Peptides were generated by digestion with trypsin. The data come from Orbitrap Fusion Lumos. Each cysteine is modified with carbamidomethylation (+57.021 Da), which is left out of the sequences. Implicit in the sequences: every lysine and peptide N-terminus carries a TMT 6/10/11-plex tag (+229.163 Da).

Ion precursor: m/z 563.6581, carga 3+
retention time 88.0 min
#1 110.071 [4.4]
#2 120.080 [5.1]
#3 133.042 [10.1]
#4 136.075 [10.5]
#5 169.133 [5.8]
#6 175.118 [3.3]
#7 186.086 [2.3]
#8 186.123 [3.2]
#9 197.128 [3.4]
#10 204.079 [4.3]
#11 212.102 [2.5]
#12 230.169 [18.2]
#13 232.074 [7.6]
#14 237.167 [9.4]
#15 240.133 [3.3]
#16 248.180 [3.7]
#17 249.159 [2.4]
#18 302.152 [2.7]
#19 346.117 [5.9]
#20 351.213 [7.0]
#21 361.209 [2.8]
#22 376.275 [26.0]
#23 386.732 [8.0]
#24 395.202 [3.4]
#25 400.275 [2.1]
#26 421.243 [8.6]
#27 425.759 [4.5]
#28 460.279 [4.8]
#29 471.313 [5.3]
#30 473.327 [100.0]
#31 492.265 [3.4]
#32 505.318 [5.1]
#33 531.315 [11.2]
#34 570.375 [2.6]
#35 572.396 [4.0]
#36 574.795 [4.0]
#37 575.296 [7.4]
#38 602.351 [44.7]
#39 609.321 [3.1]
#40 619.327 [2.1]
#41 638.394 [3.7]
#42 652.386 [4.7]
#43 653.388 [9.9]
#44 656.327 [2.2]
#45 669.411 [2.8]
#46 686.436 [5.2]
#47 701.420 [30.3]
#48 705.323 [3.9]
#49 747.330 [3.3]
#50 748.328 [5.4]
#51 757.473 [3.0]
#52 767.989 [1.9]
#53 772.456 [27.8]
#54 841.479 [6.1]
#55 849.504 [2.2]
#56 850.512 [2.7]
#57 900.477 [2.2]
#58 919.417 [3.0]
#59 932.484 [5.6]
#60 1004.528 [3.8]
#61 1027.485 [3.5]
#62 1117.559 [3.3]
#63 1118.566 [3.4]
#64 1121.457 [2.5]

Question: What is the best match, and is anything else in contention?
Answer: MVAAVACANVPK
Confidence: 99%
Not ruled out: nothing close

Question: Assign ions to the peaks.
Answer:
133.042,imm(C(cam))
169.133,int. VP-CO
186.086,int. AN
197.128,int. VP
204.079,int. AC-CO
230.169,cleaved tag
232.074,int. AC
237.167,y2++
346.117,int. CAN
361.209,b1
376.275,y1
460.279,b2
473.327,y2
531.315,b3
572.396,y3
602.351,b4
669.411,y4-NH3
686.436,y4
701.420,b5
757.473,y5
772.456,b6
900.477,y6-NH3
932.484,b7
1117.559,b9
1118.566,b9 13C

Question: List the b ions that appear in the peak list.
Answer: b1, b2, b3, b4, b5, b6, b7 and b9.

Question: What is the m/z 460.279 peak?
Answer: That's b2 at m/z 460.279, in other words the first 2 residues (MV), charge 1+.

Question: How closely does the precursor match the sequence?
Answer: Calculated m/z: 563.6579; error: +0.3 ppm.

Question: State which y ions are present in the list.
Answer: y1, y2, y3, y4 and y5.